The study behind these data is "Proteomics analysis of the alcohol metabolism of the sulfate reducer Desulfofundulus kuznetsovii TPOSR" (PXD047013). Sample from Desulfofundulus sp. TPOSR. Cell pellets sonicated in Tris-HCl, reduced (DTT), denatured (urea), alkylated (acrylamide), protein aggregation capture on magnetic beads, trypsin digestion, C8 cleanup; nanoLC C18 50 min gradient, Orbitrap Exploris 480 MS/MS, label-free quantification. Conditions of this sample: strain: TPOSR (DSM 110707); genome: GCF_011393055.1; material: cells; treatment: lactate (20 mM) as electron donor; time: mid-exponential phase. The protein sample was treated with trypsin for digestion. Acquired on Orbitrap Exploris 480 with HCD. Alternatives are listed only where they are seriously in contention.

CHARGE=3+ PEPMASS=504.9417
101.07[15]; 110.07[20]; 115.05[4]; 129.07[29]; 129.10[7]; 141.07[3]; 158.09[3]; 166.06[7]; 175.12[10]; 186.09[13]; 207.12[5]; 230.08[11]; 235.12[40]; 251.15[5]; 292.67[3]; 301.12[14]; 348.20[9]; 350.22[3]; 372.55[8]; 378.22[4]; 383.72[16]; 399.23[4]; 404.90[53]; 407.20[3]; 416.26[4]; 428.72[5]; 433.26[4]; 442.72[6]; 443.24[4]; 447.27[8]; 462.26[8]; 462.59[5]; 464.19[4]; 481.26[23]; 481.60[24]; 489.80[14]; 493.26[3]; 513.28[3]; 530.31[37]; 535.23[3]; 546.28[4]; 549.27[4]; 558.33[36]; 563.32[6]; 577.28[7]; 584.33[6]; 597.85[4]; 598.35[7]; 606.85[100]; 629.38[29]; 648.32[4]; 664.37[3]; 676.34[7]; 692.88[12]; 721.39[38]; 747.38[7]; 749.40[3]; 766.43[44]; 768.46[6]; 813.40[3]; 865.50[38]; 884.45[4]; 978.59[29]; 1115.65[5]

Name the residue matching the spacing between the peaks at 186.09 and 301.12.
Between the peaks lies a gap of 115.03, matching aspartate (D), for which the residue mass is 115.03.

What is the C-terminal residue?
Arginine (R)

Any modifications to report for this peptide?
Negative.

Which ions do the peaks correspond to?
101.07 [a2]; 110.07 [imm H]; 115.05 [int GG]; 129.07 [b2]; 158.09 [a3]; 175.12 [y1]; 186.09 [b3]; 207.12 [int PH-CO]; 230.08 [int GGD]; 235.12 [int PH]; 251.15 [int HL]; 301.12 [b4]; 348.20 [int PHL]; 350.22 [int HLV]; 383.72 [y6^2]; 399.23 [y3-NH3]; 416.26 [y3]; 433.26 [y7^2]; 442.72 [b9^2]; 447.27 [int PHLV]; 462.26 [y12^3]; 481.26 [y13^3]; 481.60 [y13^3 iso1]; 489.80 [y8^2]; 513.28 [y4-NH3]; 530.31 [y4]; 535.23 [b6]; 549.27 [b11^2]; 558.33 [y9^2]; 584.33 [int PHLVH]; 598.35 [y10-NH3^2]; 606.85 [y10^2]; 629.38 [y5]; 648.32 [b7]; 692.88 [y12^2]; 721.39 [y13^2]; 747.38 [b8]; 749.40 [y6-NH3]; 766.43 [y6]; 865.50 [y7]; 978.59 [y8]; 1115.65 [y9]

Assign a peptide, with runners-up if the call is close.
1. AGGDPHLVHVNQLR: 99%